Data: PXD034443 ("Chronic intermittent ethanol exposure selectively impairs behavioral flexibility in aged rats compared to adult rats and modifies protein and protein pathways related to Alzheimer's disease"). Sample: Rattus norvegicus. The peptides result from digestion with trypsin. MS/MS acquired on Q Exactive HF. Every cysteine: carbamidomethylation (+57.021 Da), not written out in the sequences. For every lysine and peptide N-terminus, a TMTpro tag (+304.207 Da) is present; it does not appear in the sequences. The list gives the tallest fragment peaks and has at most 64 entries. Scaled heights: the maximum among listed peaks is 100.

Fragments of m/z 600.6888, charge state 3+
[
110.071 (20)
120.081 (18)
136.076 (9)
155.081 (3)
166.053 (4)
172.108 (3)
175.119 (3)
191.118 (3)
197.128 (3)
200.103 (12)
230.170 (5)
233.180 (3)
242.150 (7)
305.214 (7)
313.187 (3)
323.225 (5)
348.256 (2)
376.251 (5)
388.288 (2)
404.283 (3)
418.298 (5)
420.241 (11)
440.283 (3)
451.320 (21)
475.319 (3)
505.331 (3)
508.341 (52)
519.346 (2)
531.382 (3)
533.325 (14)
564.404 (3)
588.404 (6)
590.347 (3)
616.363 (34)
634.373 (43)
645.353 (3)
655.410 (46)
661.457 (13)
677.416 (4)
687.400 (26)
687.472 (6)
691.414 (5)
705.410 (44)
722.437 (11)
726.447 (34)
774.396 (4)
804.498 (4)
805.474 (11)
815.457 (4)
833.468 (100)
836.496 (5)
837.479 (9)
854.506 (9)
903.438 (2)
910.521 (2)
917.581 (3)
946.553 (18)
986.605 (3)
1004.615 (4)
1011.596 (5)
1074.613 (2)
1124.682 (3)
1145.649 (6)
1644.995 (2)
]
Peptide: DLTAQIQAFGK
Confidence: 0.99
Calculated monoisotopic mass: 1799.0438 Da | Species: Rattus norvegicus | Observed mass: 1799.045 Da
Ion assignments:
451.320,y1
508.341,y2
655.410,y3
726.447,y4
854.506,y5
420.241,b1
533.325,b2
634.373,b3
705.410,b4
833.468,b5
946.553,b6
1074.613,b7
1145.649,b8
837.479,y5-NH3
616.363,b3-H2O
687.400,b4-H2O
815.457,b5-H2O
505.331,a2
677.416,a4
805.474,a5
172.108,int AQ-CO
200.103,int AQ
242.150,int QI
313.187,int AQI
120.081,imm F
305.214,tag ion